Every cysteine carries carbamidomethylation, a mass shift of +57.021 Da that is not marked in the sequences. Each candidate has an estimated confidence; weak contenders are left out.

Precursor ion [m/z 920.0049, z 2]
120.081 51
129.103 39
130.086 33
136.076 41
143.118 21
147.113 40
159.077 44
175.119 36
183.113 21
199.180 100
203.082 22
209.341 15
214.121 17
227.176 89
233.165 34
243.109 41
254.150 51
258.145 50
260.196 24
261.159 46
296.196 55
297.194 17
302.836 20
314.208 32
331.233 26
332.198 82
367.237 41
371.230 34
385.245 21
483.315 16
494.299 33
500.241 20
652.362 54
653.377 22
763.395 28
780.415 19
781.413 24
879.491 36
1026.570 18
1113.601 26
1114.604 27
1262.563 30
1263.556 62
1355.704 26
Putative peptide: LLSAVNQSFVQGTYAIK
How sure: 0.99
PTMs: none
Molecular formula: C84H135N21O25
Monoisotopic mass: 1837.9938 Da
Matched intensity: 66%
Source protein: Molybdopterin synthase sulfur carrier subunit (moaD, B4ESV2)
Taxon: Proteus mirabilis
Observed mass: 1837.995 Da
Residues whose order the peaks leave open: N6-Q7, G12-T13
Fragment ions: 120.081: Imm-F, 129.103: y1-H2O, 130.086: y1-NH3, 136.076: Imm-Y, 147.113: y1, 159.077: int. SA, 199.180: a2, 214.121: int. VN, 227.176: b2, 243.109: int. NQ, 258.145: int. SAV, 260.196: y2, 296.196: b3-H2O, 314.208: b3, 331.233: y3, 367.237: b4-H2O, 371.230: int. LSAV, 385.245: b4, 494.299: y4, 652.362: y6, 763.395: y14++, 780.415: y7, 879.491: y8, 1026.570: y9, 1113.601: y10, 1114.604: y10 isotope, 1355.704: y12

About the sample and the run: Species listed for the study: Candida albicans and Proteus mirabilis HI4320. Sample details: strain: HI4320; medium: KBM cell culture medium; treatment: none (unconditioned medium); time: 5 h. The sample was digested using trypsin. Spectrometer: Q Exactive HF.